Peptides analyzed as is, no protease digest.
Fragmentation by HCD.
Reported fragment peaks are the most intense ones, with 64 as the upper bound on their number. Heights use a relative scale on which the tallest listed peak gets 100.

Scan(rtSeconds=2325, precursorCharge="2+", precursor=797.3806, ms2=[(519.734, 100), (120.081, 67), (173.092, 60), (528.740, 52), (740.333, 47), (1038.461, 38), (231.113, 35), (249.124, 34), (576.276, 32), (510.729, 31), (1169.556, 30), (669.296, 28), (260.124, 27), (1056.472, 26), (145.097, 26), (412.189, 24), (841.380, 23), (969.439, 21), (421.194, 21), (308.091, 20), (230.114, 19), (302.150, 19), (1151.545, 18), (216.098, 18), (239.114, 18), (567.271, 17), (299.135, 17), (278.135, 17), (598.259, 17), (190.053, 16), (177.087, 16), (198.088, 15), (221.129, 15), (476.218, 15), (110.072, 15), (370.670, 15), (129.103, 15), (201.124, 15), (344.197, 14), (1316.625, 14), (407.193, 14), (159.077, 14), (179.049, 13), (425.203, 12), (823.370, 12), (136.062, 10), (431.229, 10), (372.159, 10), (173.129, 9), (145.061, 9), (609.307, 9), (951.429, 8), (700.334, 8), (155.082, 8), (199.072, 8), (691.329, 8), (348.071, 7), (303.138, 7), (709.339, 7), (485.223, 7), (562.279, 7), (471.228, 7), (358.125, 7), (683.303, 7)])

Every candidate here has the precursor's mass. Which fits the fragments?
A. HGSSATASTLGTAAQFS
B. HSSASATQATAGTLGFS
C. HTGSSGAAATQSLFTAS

Choose C, HTGSSGAAATQSLFTAS. Matched ions (b and y): 0 for A, 2 for B and 17 for C.

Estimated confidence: 0.99
Ion assignments:
ion	m/z
immonium H	110.072
immonium F	120.081
int. GS	145.061
int. AT-CO	145.097
int. AT-H2O	155.082
y2-H2O	159.077
int. AT	173.092
int. SL-CO	173.129
y2	177.087
int. QS-H2O	198.088
int. SL	201.124
int. QS	216.098
int. FT-CO	221.129
int. TQ	230.114
int. FT-H2O	231.113
b2	239.114
int. FT	249.124
y3-H2O	260.124
y3	278.135
b9 2+	370.670
y4-H2O	407.193
b10-H2O 2+	412.189
b10 2+	421.194
y4	425.203
b11-H2O 2+	476.218
b11 2+	485.223
b12-H2O 2+	519.734
b12 2+	528.740
b13-H2O 2+	576.276
b7	598.259
b8	669.296
b15-H2O 2+	700.334
b15 2+	709.339
b9	740.333
b10-H2O	823.370
b10	841.380
b11-H2O	951.429
b11	969.439
b12-H2O	1038.461
b12	1056.472
b13-H2O	1151.545
b13	1169.556
b14	1316.625